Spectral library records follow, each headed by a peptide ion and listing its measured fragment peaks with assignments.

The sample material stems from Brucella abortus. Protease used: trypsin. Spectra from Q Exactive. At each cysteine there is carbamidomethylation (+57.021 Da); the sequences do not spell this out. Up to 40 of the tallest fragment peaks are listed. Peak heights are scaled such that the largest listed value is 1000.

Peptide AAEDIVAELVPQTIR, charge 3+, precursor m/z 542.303
120.081/20
141.103/21
143.081/28 <b2>
169.097/97
171.114/22 <internal VA>
175.119/81 <y1>
185.164/22
226.118/32 <internal PQ>
227.068/22
282.182/158
299.172/24 <y5-NH3^2>
307.685/205 <y5^2>
358.164/21 <internal EDI>
387.151/38 <b4>
389.251/39 <y3>
500.225/49
517.310/80 <y4>
528.266/27
597.331/67 <y5-NH3>
599.306/73 <b6>
614.368/1000 <y5>
670.341/26 <b7>
700.320/35
713.427/73 <y6>
799.381/68 <b8>
800.381/69 <b8 M+1>
802.456/219
826.515/29 <y7>
871.403/36
Posterior probability: 0.99

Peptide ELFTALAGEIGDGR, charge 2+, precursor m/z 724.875
120.081/432 <immonium F>
147.102/297
149.081/56
175.119/192 <y1>
197.128/58
204.134/64
215.138/604 <a2>
221.130/51
225.125/59 <b2-H2O>
231.115/98
232.141/600 <y2>
243.134/399 <b2>
284.124/77
302.149/83
314.170/67
372.193/55 <b3-H2O>
390.207/57 <b3>
397.211/99
404.189/102 <y4>
455.230/224
517.274/252 <y5>
526.263/52
544.284/79 <b5-H2O>
592.266/55
646.320/107 <y6>
703.337/1000 <y7>
774.377/869 <y8>
835.895/60
836.398/88
883.442/79
887.462/972 <y9>
937.401/104
938.420/69
941.464/78 <y10-NH3>
958.506/446 <y10>
959.495/86
984.480/74
1059.547/596 <y11>
1206.612/258 <y12>
Posterior probability: 0.99